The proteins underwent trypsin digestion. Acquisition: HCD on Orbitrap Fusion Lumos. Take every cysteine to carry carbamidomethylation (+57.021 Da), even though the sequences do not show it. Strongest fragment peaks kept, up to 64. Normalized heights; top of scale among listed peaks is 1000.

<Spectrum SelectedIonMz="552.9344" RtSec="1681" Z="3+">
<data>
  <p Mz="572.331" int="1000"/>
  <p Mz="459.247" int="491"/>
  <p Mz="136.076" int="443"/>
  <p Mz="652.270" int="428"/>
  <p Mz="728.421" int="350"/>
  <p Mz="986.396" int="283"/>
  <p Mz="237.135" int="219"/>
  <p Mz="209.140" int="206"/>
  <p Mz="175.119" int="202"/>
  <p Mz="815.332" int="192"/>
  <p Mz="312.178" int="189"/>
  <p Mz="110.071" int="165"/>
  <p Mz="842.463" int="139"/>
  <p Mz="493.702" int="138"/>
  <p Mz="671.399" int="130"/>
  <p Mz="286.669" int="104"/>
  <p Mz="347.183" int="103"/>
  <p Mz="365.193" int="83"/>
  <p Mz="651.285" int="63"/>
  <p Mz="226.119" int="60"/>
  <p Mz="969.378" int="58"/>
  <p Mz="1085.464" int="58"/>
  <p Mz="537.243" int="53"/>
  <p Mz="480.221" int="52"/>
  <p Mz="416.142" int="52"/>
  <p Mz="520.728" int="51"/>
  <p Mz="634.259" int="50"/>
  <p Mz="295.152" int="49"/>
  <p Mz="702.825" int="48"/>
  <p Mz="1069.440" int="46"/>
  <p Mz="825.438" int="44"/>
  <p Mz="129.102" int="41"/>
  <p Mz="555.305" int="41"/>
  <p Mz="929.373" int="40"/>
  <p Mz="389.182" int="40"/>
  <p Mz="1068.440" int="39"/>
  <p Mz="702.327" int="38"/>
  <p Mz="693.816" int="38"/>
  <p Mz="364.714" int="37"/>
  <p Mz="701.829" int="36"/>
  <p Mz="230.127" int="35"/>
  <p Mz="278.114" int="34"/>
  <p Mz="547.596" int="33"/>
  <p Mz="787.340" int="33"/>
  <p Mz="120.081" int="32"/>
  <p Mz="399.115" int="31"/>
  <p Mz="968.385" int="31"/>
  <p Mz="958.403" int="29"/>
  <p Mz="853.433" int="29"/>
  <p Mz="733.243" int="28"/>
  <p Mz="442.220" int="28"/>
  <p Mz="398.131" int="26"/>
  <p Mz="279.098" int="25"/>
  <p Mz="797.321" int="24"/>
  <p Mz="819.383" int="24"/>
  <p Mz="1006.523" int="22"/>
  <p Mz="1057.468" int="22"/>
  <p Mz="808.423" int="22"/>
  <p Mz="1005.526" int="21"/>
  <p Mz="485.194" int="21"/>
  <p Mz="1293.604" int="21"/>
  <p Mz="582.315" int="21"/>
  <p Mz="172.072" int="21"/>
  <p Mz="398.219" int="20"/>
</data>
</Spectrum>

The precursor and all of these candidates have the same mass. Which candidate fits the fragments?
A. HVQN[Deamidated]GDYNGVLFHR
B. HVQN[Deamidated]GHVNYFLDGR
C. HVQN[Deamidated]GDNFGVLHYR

Final answer: A, HVQN[Deamidated]GDYNGVLFHR.

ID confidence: 0.99
Identified fragments: [(175.119, "y1"), (312.178, "y2"), (459.247, "y3"), (230.127, "y3++"), (572.331, "y4"), (286.669, "y4++"), (671.399, "y5"), (728.421, "y6"), (364.714, "y6++"), (842.463, "y7"), (1005.526, "y8"), (237.135, "b2"), (365.193, "b3"), (480.221, "b4"), (537.243, "b5"), (652.270, "b6"), (815.332, "b7"), (929.373, "b8"), (986.396, "b9"), (493.702, "b9++"), (1085.464, "b10"), (295.152, "y2-NH3"), (442.220, "y3-NH3"), (555.305, "y4-NH3"), (825.438, "y7-NH3"), (701.829, "y12-H2O++"), (702.327, "y12-NH3++"), (347.183, "b3-H2O"), (634.259, "b6-H2O"), (797.321, "b7-H2O"), (968.385, "b9-H2O"), (969.378, "b9-NH3"), (485.194, "b9-NH3++"), (1068.440, "b10-NH3"), (209.140, "a2"), (787.340, "a7"), (958.403, "a9"), (1057.468, "a10"), (172.072, "int NG"), (278.114, "int YN"), (279.098, "int DY"), (398.219, "int LFH"), (416.142, "int QN[Deamidated]GD"), (110.071, "immonium H"), (120.081, "immonium F"), (136.076, "immonium Y"), (702.825, "y12-NH3++ iso1"), (1006.523, "y8 iso1"), (1069.440, "b10-NH3 iso1")]